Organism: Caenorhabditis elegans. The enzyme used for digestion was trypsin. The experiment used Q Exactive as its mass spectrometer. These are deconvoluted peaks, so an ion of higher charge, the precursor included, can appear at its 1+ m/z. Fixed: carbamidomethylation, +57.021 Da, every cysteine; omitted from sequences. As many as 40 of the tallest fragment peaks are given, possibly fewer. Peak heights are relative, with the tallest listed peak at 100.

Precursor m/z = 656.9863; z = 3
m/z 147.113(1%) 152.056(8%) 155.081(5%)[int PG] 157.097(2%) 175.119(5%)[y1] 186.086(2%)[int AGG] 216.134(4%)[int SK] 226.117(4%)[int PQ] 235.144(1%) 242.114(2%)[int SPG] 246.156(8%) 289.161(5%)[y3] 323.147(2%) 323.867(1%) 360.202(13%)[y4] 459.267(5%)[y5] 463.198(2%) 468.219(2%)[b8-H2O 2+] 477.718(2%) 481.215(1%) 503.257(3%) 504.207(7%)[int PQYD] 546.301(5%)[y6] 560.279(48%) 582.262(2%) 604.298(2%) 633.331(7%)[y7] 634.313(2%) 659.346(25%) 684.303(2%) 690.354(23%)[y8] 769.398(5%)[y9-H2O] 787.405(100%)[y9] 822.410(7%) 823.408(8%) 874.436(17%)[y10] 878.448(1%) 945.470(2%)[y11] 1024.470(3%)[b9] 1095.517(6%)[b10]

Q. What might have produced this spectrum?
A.
1. FSKPQYDSAASPGSSVAGGR: 0.99

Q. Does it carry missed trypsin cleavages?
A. No site was missed.

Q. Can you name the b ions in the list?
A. b9 and b10.

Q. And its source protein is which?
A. HEAT repeat-containing protein 1 homolog (toe-1, Q23495), residues 1179 to 1198.

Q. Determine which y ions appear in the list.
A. y1, y3, y4, y5, y6, y7, y8, y9, y10 and y11.